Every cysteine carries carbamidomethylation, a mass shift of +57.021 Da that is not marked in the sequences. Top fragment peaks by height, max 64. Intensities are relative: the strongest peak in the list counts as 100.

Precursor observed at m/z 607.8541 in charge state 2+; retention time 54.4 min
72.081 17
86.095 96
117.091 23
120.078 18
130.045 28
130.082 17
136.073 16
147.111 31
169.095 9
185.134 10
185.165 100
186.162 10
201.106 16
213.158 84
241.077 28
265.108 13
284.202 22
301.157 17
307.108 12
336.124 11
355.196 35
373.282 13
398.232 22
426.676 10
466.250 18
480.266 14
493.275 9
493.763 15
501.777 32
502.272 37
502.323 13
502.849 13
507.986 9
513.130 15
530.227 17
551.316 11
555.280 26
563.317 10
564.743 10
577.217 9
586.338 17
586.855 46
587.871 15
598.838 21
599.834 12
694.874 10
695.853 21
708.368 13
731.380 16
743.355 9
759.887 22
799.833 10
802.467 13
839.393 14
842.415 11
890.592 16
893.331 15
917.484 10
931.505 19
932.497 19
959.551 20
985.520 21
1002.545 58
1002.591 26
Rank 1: LVAEK[Carbamyl]EELLK
Confidence in the match: 0.85
Competing matches: n/a
Modifications: carbamylation on K5
Molecular formula: C54H95N13O18
Calculated mass: 1213.6918 Da
Precursor error: +1.5 ppm
Intensity explained: 42%
Bonds covered: 7 of 9
Ions assigned:
mz,ion
185.17,a2
86.10,imm(L/I)
213.16,b2
1002.55,y8
501.78,y8(2+)
147.11,y1
284.20,b3
598.84,precursor-H2O(2+)
985.52,y8-NH3
931.51,y7
466.25,y7(2+)
72.08,imm(V)
802.47,y6
502.32,y4
373.28,y3
842.42,b7
551.32,y9(2+)

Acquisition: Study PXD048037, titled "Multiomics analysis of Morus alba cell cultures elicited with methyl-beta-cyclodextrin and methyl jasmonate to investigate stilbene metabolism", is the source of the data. The biological source of the sample is Morus alba. Sample details: material: suspension culture cells; extract: total protein, phenol extraction, tryptic digest. Digestion enzyme: trypsin. Instrument: 6550 iFunnel Q-TOF LC/MS, CID.